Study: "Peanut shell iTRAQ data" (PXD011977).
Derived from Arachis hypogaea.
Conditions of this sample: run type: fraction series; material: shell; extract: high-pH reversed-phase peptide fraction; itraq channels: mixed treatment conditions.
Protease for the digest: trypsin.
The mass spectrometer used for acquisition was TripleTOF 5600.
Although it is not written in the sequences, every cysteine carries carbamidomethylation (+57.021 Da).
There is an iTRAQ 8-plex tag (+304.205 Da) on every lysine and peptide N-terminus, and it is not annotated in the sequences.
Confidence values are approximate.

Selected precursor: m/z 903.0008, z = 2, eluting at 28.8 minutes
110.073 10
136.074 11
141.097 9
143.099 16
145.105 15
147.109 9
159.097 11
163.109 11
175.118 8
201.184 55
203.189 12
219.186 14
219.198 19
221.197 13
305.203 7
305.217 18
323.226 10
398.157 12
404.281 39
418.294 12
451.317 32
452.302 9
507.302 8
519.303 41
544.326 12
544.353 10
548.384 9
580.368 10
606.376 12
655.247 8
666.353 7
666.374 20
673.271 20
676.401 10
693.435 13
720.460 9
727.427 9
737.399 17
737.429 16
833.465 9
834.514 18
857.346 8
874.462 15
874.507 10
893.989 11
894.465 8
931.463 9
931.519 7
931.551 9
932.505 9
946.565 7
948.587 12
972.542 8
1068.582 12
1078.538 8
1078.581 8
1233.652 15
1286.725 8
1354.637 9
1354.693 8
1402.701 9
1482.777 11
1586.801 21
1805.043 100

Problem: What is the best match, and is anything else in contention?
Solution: VDFAHGFFEK
Chance of being right: 0.99
Other possibilities: none found

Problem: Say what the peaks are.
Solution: 451.317 -> y(1), 580.368 -> y(2), 727.427 -> y(3), 874.507 -> y(4), 931.519 -> y(5), 1068.582 -> y(6), 404.281 -> b(1), 519.303 -> b(2), 666.374 -> b(3), 737.399 -> b(4), 874.462 -> b(5), 1078.581 -> b(7), 1354.693 -> b(9), 893.989 -> prec-H2O 2+, 894.465 -> prec-NH3 2+, 110.073 -> immonium H

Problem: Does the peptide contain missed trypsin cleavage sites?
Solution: No missed cleavages.